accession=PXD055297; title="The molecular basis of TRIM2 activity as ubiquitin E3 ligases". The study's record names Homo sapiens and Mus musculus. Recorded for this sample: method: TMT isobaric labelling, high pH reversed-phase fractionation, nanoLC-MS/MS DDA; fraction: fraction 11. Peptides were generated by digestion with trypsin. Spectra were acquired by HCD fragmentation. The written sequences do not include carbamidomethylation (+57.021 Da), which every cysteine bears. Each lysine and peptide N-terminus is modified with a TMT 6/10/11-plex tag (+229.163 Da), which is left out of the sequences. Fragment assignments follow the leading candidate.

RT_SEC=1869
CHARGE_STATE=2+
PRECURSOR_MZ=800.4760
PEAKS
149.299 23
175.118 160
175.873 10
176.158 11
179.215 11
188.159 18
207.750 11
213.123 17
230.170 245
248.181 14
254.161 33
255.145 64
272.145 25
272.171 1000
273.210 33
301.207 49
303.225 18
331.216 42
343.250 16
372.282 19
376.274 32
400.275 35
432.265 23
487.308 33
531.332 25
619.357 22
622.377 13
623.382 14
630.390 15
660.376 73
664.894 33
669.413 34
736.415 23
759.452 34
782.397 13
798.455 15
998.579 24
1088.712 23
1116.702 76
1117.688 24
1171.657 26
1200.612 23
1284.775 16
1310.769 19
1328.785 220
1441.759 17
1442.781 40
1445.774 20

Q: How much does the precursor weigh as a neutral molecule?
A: Using (m/z − 1.00728) × 2, the mass is 1598.937 Da.

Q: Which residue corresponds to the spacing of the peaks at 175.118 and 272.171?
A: The interval measures 97.053 and matches proline (P), residue mass 97.053.

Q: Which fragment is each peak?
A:
175.118: y(1)
272.171: y(2)
331.216: b(1)
432.265: b(2)
531.332: b(3)
660.376: b(4)
759.452: b(5)
1116.702: b(6)
1328.785: b(8)
664.894: b(8) 2+
254.161: y(2)-H2O
255.145: y(2)-NH3
1310.769: b(8)-H2O
303.225: a(1)
1088.712: a(6)
669.413: internal-VKPD
230.170: cleaved tag

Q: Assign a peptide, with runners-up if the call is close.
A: TTVEVKPDPR, 0.99

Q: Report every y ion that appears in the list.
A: y1 and y2.

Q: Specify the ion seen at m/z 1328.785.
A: m/z 1328.785 is labelled b(8), which refers to the first 8 residues (TTVEVKPD), charge 1+.